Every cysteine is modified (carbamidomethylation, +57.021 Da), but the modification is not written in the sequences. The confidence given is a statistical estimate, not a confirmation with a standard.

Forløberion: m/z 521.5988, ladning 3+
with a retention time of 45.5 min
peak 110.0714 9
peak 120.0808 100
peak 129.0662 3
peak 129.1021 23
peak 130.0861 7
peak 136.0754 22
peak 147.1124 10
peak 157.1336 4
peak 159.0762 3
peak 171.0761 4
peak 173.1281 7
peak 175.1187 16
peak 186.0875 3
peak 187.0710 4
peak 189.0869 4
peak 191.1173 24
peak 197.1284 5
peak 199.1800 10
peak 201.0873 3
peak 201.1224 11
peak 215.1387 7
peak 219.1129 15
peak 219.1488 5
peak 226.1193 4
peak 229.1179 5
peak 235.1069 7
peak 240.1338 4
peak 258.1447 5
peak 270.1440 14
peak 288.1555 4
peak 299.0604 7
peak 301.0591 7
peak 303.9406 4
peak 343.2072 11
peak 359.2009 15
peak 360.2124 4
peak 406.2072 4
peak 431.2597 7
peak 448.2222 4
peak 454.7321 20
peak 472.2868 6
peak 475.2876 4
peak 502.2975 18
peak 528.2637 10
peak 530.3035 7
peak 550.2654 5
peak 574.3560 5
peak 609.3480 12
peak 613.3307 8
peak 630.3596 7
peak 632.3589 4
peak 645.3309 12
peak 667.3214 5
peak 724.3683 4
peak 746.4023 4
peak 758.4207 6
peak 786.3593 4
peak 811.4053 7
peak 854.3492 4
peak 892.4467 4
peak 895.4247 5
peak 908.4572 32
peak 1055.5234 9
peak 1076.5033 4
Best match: LDQTGGVDFQAANVK [99%]
Mods: none; Formula: C67H107N19O24; Monoisotopic mass: 1561.7736 Da; Bond coverage: 7 of 14; Protein: Titin (Ttn, A2ASS6); Position in protein: 13959-13973; Protein's organism: Mus musculus; Observed mass: 1561.775 Da; Stretches of unproven order: L1-D2, Q3-V7, A12-V14
Marked peaks: 120.08 F immonium, 129.10 y1-H2O, 130.09 y1-NH3, 147.11 y1, 201.12 a2, 229.12 b2, 431.26 y4, 502.30 y5, 613.33 y6-NH3, 630.36 y6, 786.36 b8, 892.45 y8

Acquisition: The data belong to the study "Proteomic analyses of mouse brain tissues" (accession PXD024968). The sample was obtained from Mus musculus. Peptides were produced with trypsin as the protease. Spectra were recorded on Q Exactive HF using HCD fragmentation.